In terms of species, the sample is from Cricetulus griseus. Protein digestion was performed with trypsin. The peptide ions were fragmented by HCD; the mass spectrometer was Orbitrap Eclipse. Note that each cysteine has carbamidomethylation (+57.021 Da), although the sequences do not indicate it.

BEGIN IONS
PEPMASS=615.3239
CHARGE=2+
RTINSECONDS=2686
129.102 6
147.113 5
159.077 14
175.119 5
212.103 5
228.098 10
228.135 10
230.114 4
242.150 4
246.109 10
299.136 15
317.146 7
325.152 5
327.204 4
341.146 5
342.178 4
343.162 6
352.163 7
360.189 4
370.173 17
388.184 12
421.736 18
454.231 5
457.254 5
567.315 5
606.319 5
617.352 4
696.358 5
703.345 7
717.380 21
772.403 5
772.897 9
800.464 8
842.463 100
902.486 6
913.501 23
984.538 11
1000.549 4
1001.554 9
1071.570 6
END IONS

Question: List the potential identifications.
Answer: TGSAAPQDLLEK - very high, 99%

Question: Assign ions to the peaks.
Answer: 147.113 = y1 | 617.352 = y5 | 842.463 = y7 | 421.736 = y7^2 | 913.501 = y8 | 457.254 = y8^2 | 984.538 = y9 | 1071.570 = y10 | 159.077 = b2 | 246.109 = b3 | 317.146 = b4 | 388.184 = b5 | 129.102 = y1-18 | 228.098 = b3-18 | 299.136 = b4-18 | 370.173 = b5-18 | 360.189 = a5 | 606.319 = parent-18^2 | 212.103 = internal SAA-18 | 230.114 = internal SAA | 341.146 = internal PQD | 454.231 = internal PQDL | 567.315 = internal PQDLL | 696.358 = internal PQDLLE

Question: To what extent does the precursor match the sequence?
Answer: Theoretical m/z 615.3222; mass error +2.7 ppm.

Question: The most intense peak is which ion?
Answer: m/z 842.463 is assigned as y7, that is, the last 7 residues (PQDLLEK), charge 1+.